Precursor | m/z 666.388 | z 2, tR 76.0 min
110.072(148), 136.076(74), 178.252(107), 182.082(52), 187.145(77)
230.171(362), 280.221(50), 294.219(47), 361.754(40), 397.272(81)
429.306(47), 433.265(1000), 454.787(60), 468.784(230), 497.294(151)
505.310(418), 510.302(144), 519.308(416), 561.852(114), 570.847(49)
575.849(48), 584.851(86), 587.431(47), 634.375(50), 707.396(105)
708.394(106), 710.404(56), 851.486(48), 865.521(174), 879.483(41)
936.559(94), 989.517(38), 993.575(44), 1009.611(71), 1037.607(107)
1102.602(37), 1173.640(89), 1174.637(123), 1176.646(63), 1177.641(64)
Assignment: (+229.16)-LASYK(+229.16)YE
Estimated confidence: uncertain
Lower-ranked matches: (+229.16)-LGLRSEASNR - outside chance
Different peptides fit this precursor.
Precursor neutral mass: 1330.761 Da
Ions assigned for the first candidate:
* 989.517 = y6
* 136.076 = immonium Y
* 230.171 = cleaved tag

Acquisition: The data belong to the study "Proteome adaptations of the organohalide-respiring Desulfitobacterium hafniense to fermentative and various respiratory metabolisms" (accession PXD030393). Sample origin: Desulfitobacterium hafniense DCB-2. Recorded for this sample: strain: DCB-2; material: cells; extract: OFF-Gel peptide fraction; fraction: 05. Proteolysis: trypsin. The instrument in this experiment was Orbitrap Fusion Lumos; ions were fragmented by HCD.